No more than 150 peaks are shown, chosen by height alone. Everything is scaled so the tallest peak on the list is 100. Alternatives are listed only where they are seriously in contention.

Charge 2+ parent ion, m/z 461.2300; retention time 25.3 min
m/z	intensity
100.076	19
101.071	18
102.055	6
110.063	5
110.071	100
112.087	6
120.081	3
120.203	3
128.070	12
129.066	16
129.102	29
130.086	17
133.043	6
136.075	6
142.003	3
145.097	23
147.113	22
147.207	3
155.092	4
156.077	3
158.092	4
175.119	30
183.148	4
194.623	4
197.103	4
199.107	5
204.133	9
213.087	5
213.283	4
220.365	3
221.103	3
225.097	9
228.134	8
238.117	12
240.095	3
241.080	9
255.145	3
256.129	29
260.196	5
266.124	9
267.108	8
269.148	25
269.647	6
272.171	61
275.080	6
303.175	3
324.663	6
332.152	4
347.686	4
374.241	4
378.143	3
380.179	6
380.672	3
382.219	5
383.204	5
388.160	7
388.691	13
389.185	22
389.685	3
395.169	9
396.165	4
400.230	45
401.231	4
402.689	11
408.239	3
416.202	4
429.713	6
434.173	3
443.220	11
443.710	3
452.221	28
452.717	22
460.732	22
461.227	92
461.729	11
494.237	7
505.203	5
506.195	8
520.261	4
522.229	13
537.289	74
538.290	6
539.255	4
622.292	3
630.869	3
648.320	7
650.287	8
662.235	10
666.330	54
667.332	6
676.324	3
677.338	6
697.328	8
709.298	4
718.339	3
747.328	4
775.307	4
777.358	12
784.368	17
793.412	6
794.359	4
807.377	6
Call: [+27.9949]-VQEHQPR
Assignment confidence: fairly confident
Could also be: none
PTMs: formylation on the N-terminus; Cleavages seen: 6 of 6; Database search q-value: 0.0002; Protein: Serine incorporator 3 (Serinc3, Q9QZI9); Residues: 260-266; Species: Mus musculus; Precursor neutral mass: 920.445 Da
Ions assigned:
  100.076 a1
  101.071 immonium Q
  102.055 immonium E
  110.071 immonium H
  112.087 immonium R-NH3
  128.070 b1
  158.092 y1-NH3
  175.119 y1
  228.134 a2
  238.117 b2-H2O
  255.145 y2-NH3
  256.129 b2
  266.124 int(HQ)
  267.108 int(EH)
  269.148 y4^2
  269.647 y4^2+i
  272.171 y2
  324.663 y5-H2O^2
  382.219 y3-H2O
  383.204 y3-NH3
  388.691 y6-H2O^2
  389.185 y6-NH3^2
  389.685 y6-NH3^2+i
  395.169 int(QEH)
  400.230 y3
  401.231 y3+i
  452.221 parent-H2O^2
  452.717 parent-NH3^2
  461.227 parent^2
  461.729 parent^2+i
  494.237 a4
  505.203 b4-NH3
  520.261 y4-NH3
  522.229 b4
  537.289 y4
  538.290 y4+i
  622.292 a5
  648.320 y5-H2O
  650.287 b5
  666.330 y5
  667.332 y5+i
  777.358 y6-NH3

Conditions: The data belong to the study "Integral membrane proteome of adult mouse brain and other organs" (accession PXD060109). Source organism: Mus musculus. Recorded for this sample: genotype: wild type; material: spleen; extract: integral membrane fraction (carbonate-extracted); time: adult. Proteins were proteolysed with trypsin.